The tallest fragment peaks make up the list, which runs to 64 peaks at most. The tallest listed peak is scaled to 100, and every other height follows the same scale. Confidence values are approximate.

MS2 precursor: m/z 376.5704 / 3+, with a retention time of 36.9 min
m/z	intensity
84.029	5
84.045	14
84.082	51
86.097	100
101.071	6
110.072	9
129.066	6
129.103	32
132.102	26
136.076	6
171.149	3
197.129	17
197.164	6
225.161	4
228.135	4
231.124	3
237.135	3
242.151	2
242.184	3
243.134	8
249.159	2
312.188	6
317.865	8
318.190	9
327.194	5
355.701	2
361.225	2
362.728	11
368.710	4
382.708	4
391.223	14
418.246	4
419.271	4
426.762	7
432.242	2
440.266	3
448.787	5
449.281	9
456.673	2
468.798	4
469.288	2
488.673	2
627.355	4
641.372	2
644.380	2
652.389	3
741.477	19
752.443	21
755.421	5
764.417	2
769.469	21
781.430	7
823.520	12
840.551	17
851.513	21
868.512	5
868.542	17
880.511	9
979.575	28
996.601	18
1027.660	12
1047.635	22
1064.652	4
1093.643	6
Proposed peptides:
  KLYKHVVQI - very strong, 99%
PTMs: none; Calculated monoisotopic mass: 1126.6863 Da; Explained intensity: 60%; Bond coverage: 4 of 8; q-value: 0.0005; Residues the ladder does not order: K1-L2, Y3-V6
Peak assignments: 132.102 (y1 +I) | 242.184 (b2 +KL) | 769.469 (b6) | 868.542 (b7 +V) | 996.601 (b8 +Q) | 242.151 (y2-H2O) | 243.134 (y2-NH3) | 225.161 (b2-NH3) | 652.389 (b5-H2O) | 327.194 (b5-NH3(2+)) | 752.443 (b6-NH3) | 851.513 (b7-NH3) | 979.575 (b8-NH3) | 741.477 (a6) | 840.551 (a7) | 228.135 (internal VQ) | 237.135 (internal HV) | 84.045 (Q-NH3 immonium) | 84.082 (K-NH3 immonium) | 86.097 (L/I immonium) | 101.071 (Q immonium) | 110.072 (H immonium) | 136.076 (Y immonium)

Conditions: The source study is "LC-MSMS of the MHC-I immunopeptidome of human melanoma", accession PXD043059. Sample from Homo sapiens. The peptides were measured without protease digestion. Instrument | orbitrap.